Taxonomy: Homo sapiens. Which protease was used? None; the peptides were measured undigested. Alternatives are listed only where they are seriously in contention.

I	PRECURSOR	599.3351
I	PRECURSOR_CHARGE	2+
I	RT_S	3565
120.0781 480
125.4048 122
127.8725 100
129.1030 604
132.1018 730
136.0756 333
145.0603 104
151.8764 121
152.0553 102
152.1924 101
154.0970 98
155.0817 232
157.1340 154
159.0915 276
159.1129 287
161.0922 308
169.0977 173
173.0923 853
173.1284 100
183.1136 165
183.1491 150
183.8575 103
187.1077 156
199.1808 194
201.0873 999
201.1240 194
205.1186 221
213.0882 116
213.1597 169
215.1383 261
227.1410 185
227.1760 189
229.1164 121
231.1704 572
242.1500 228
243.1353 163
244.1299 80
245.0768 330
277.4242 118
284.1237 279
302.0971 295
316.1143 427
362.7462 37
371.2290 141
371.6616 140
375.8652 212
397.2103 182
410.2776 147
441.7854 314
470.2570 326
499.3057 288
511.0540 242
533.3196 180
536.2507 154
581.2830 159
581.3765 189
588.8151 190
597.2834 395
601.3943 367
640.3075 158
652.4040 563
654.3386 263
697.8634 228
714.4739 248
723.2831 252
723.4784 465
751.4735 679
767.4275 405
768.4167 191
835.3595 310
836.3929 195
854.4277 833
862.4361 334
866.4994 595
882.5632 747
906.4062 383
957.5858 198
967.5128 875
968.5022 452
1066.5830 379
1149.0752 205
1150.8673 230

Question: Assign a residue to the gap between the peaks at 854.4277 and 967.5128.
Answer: The two peaks differ by 113.0851; this matches leucine or isoleucine (L/I), residue mass 113.0841.

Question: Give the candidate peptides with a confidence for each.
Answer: AEDPALKEIVL
ID confidence: confident, 99%
Other possibilities: n/a

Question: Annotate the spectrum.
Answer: 201.0873 (b2) | 967.5128 (b9) | 173.0923 (a2) | 854.4277 (b8) | 882.5632 (y8) | 132.1018 (y1) | 231.1704 (y2) | 652.4040 (int PALKEI) | 316.1143 (b3) | 597.2834 (b6) | 1066.5830 (b10) | 601.3943 (y5) | 441.7854 (y8++) | 499.3057 (y9++) | 284.1237 (int DPA) | 714.4739 (y6) | 397.2103 (int DPAL) | 213.1597 (y2-H2O) | 410.2776 (int PALK) | 371.2290 (int LKE)

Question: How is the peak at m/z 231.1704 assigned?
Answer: The peak at m/z 231.1704 is assigned to y2, which represents the last 2 residues (VL), charge 1+.